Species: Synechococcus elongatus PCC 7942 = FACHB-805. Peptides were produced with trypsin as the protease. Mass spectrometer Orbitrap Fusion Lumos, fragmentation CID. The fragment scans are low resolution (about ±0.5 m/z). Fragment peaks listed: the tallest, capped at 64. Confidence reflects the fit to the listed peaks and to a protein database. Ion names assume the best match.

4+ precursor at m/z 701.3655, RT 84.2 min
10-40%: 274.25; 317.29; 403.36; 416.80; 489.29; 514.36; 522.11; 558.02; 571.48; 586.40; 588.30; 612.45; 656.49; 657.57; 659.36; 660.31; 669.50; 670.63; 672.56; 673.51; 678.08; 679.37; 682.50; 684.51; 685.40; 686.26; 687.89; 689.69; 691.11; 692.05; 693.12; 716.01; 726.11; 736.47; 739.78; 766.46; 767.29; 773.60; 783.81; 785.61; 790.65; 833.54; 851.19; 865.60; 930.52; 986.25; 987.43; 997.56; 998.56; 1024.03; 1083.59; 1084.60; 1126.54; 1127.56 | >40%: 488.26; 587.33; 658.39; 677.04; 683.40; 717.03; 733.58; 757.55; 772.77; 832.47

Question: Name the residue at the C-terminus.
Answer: Arginine, written R.

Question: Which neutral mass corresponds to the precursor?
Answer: Result 2801.433 Da; calc: (m/z − 1.00728) × 4.

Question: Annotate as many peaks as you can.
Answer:
mz,ion
488.26,y4
489.29,y4 isotope
571.48,b4
587.33,y5
588.30,y5 isotope
612.45,y12++
658.39,y6
659.36,y6 isotope
677.04,y13++
733.58,y14++
757.55,y7
783.81,y15++
790.65,b12++
832.47,b6
833.54,b6 isotope
986.25,y18++
1126.54,y11
1127.56,y11 isotope

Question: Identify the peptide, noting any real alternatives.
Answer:
- (+229.16)-AQAANFPFC(+57.02)TIEPNVGVVAVPDTR	high

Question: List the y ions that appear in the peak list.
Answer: y4, y5, y6, y7, y11, y12, y13, y14, y15 and y18.

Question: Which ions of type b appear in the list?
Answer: b4, b6 and b12.

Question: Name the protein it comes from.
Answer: Ribosome-binding ATPase YchF (ychF, Q31QT3), residues 27 to 50.